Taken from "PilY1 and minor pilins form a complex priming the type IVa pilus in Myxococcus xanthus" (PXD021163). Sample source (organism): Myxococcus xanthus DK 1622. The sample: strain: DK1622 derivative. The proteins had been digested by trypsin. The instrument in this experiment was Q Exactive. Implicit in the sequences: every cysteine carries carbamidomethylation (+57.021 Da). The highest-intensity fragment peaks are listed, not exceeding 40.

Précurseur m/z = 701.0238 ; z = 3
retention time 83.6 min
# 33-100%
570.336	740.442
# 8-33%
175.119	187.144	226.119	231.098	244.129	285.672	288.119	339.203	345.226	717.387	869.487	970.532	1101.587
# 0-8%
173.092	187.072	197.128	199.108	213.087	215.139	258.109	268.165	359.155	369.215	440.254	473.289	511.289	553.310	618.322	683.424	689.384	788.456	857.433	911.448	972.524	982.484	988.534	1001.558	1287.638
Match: AATLTAADVDAMTEGLPQGLR (confident)
Modifications: none
Molecular formula: C88H149N25O32S
Monoisotopic mass: 2100.0521 Da
Backbone bonds with an ion: 10 of 20
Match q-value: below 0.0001
Protein: non-specific serine/threonine protein kinase (MXAN_2177, Q1DAC3)
Organism: Myxococcus xanthus
Neutral mass: 2100.050 Da
Order taken from the database: A1-T3, L4-V9, D10-M12, G19-L20
Matched peaks:
| m/z | ion |
|---|---|
| 175.119 | y1 |
| 345.226 | y3 |
| 473.289 | y4 |
| 570.336 | y5 |
| 285.672 | y5 2+ |
| 683.424 | y6 |
| 740.442 | y7 |
| 869.487 | y8 |
| 970.532 | y9 |
| 1287.638 | y12 |
| 244.129 | b3 |
| 553.310 | y5-NH3 |
| 226.119 | b3-H2O |
| 339.203 | b4-H2O |
| 440.254 | b5-H2O |
| 511.289 | b6-H2O |
| 911.448 | b10-H2O |
| 982.484 | b11-H2O |
| 173.092 | int. AT |
| 187.072 | int. AD |
| 187.144 | int. TL-CO |
| 197.128 | int. TL-H2O |
| 213.087 | int. TE-H2O |
| 215.139 | int. TL |
| 231.098 | int. TE |
| 258.109 | int. AAD |
| 268.165 | int. GLP |
| 288.119 | int. TEG |
| 359.155 | int. TAAD |